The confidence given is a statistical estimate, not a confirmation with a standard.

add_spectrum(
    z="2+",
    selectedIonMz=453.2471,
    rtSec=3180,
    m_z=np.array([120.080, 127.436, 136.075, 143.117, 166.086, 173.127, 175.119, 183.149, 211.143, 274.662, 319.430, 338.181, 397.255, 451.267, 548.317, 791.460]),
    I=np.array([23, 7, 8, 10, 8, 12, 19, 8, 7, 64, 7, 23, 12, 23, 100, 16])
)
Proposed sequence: [-17.0265]-QFVPLYR
Assignment confidence: confident, 98%
Other contenders: none close
Calculated monoisotopic mass: 904.4807 Da | Precursor error: -1.1 ppm | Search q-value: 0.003 | Protein: Coatomer subunit alpha (copa-1, Q9N4H7) | Stretches of unproven order: Q1-V3
Peak annotations: 548.32: y4+ | 274.66: y4++ | 451.27: y3+ | 338.18: y2+ | 120.08: imm F | 175.12: y1+ | 183.15: int(PL-CO) | 136.08: imm Y | 211.14: int(PL)

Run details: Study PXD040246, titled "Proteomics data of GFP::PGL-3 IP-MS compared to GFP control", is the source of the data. The sample under study is from Caenorhabditis elegans. The sample: material: embryos; treatment: heat stress (26 °C); extract: GFP-Trap immunoprecipitation. The protease here was trypsin. Which instrument and fragmentation? Orbitrap Exploris 480 and HCD.